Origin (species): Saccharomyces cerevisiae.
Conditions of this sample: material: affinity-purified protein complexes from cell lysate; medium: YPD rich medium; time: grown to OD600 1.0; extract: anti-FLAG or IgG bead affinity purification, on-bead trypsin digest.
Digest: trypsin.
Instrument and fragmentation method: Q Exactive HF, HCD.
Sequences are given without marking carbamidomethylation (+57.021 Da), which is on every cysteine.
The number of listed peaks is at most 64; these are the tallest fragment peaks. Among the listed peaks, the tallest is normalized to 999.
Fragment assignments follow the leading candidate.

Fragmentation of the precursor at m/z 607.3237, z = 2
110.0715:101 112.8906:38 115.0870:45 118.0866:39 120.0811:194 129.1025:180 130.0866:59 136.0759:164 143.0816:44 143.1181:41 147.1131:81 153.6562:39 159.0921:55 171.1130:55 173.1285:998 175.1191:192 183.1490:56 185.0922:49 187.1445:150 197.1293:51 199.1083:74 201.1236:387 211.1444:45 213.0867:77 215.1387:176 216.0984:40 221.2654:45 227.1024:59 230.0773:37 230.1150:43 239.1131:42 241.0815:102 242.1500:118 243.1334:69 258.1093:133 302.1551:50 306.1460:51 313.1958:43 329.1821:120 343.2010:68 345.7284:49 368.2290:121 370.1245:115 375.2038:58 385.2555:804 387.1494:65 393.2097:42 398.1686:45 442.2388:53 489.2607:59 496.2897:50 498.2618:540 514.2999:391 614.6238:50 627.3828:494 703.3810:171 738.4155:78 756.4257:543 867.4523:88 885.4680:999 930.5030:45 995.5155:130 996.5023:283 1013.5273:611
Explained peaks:
ion	m/z
a2	173.1285
y1	175.1191
int(PL-CO)	183.1490
int(EP-CO)	199.1083
b2	201.1236
int(PL)	211.1444
int(EL-CO)	215.1387
int(EP)	227.1024
int(QE-CO)	230.1150
int(LQ)	242.1500
int(EL)	243.1334
int(QE)	258.1093
b3	329.1821
y3-NH3	368.2290
y3	385.2555
int(QEE)	387.1494
y4-H2O	496.2897
y8-H2O²⁺	498.2618
y4	514.2999
y5	627.3828
y6-H2O	738.4155
y6	756.4257
y7-H2O	867.4523
y7	885.4680
y8-H2O	995.5155
y8-NH3	996.5023
y8	1013.5273
Candidate peptides:
1. SLQEELEPLR (confidence 99%)
Calculated mass: 1212.6350 Da | Backbone bonds with an ion: 7 of 9 | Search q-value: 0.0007 | Protein: Heat shock protein 104 (HSP104, P31539) | Position in protein: 454-463 | Protein's organism: Saccharomyces cerevisiae | Cleavage: one end was not made by the enzyme